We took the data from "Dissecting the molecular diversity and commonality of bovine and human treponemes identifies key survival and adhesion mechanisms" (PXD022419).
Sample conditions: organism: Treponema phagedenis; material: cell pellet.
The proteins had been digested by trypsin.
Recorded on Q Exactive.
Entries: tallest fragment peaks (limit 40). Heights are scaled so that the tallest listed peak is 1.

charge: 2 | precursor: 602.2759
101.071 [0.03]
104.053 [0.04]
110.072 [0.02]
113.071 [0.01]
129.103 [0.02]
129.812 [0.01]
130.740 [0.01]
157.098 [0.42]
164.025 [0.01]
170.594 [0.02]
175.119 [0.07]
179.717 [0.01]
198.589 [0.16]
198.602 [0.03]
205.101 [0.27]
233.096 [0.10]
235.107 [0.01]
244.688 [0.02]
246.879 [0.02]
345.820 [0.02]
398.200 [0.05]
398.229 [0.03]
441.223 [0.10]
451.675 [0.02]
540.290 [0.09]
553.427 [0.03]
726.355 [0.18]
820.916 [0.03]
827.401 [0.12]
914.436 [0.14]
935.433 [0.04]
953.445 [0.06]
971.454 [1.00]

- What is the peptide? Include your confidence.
  TMGSTGEVHER
Posterior probability: 99%
Alternatives: n/a

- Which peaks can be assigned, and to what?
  {"imm. M": 104.053, "imm. H": 110.072, "y1+": 175.119, "a2+": 205.101, "b2+": 233.096, "y3+": 441.223, "y4+": 540.290, "y6+": 726.355, "y7+": 827.401, "y8+": 914.436, "y9-H2O+": 953.445, "y9+": 971.454}